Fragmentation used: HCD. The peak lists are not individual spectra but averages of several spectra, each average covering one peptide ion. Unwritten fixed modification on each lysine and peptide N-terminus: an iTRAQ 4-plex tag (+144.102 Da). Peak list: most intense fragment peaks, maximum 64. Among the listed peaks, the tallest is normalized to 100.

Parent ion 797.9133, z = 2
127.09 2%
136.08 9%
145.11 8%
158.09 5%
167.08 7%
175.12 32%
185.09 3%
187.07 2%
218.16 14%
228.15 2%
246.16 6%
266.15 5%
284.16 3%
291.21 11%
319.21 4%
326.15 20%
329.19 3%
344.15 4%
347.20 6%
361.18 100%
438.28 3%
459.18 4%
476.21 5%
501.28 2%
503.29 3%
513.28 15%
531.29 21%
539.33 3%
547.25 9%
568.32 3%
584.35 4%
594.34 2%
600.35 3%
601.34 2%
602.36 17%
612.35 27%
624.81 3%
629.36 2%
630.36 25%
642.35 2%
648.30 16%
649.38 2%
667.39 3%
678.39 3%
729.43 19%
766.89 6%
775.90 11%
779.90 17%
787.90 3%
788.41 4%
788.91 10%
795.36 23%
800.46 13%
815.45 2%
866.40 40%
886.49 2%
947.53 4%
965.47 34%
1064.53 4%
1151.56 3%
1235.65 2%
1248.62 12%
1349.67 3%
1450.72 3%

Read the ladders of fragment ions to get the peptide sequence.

Neutral precursor mass: 1593.812 Da, from m/z 797.9133 at charge 2+.

Series: y; read from: C-terminus; start: water plus a proton (19.018):
y1 175.12: +156.10 = R
y ion 361.18: +186.06 = tentatively W, or A + D, or E + G, order unknown
y ion 476.21: +115.03 = D
y ion 547.25: +71.04 = A
y ion 648.30: +101.05 = T
y ion 795.36: +147.06 = F
y ion 866.40: +71.04 = A
y ion 965.47: +99.07 = V
y ion 1064.53: +99.06 = V
y ion 1151.56: +87.03 = S
y ion 1248.62: +97.06 = P
y ion 1349.67: +101.05 = T
From the end of the y ladder to the whole peptide (MH+): 245.15 = T with the terminal +144.10

b ladder from the N-terminus, baseline proton = 1.007:
b1 246.16: +245.15 = T with the terminal +144.10
b2 347.20: +101.04 = T
b4 531.29: +184.09 = tentatively P + S, order unknown
b5 630.36: +99.07 = V
b6 729.43: +99.07 = V
b7 800.46: +71.03 = A
b8 947.53: +147.07 = F

Combined: TTPSVVAFTAD{186.06}R. These steps give only the mass of each gap.

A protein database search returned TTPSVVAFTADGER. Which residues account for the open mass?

186.06: GE, 186.064 by calculation
The peptide's calculated mass is 1593.812 Da.

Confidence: high, 99%
Labelled peaks:
  361.18 y3
  866.40 y8
  965.47 y9
  175.12 y1
  612.35 b5-H2O
  630.36 b5
  795.36 y7
  531.29 b4
  729.43 b6
  602.36 a5
  648.30 y6
  513.28 b4-H2O
  218.16 a1
  800.46 b7
  1248.62 y12
  788.91 precursor-H2O 2+
  547.25 y5
  145.11 tag ion
  167.08 int. PS-H2O
  347.20 b2
  246.16 b1
  158.09 y1-NH3
  476.21 y4
  266.15 int. PSV-H2O
  344.15 y3-NH3
  1064.53 y10
  459.18 y4-NH3
  319.21 a2
  947.53 b8
  329.19 b2-H2O
  624.81 y12 2+
  185.09 int. PS
  1349.67 y13
  503.29 a4
  284.16 int. PSV
  1151.56 y11
  601.34 int. PSVVAF
  187.07 int. AD